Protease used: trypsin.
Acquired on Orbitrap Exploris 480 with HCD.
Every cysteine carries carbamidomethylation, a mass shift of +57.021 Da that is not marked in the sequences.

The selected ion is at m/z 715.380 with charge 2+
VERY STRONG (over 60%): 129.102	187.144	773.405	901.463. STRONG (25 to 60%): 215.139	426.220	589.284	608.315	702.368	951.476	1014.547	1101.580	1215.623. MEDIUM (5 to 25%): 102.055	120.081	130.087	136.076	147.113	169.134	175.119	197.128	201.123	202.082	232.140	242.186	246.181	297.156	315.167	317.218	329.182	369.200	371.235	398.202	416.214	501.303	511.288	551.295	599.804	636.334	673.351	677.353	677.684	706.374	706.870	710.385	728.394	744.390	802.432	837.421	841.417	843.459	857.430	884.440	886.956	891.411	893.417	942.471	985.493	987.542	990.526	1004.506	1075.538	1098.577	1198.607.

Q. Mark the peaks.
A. [(901.463, "y(8)"), (773.405, "y(7)"), (187.144, "a(2)"), (1215.623, "y(11)"), (589.284, "y(5)"), (1101.580, "y(10)"), (702.368, "y(6)"), (426.220, "y(4)"), (215.139, "b(2)"), (1014.547, "y(9)"), (608.315, "y(11)++"), (136.076, "Imm-Y"), (398.202, "b(4)-H2O"), (706.870, "p-NH3++"), (416.214, "b(4)"), (232.140, "y(2)"), (329.182, "b(3)"), (884.440, "y(8)-NH3"), (202.082, "int. NS"), (706.374, "p-H2O++"), (315.167, "int. LNS"), (728.394, "b(7)"), (511.288, "b(5)-H2O"), (369.200, "y(3)"), (175.119, "y(1)"), (551.295, "y(10)++"), (297.156, "int. LNS-H2O"), (201.123, "int. SL"), (197.128, "b(2)-H2O"), (710.385, "b(7)-H2O")]

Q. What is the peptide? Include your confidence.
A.
- TLNSLQALYGHGR (confidence 99%)
Likely co-fragmented peptide: VSGM(ox)AAEGGNYVFVAPDKEGK (3+), giving y(1) 147.113, y(6) 673.351, y(7) 744.390, y(8) 843.459, y(9) 990.526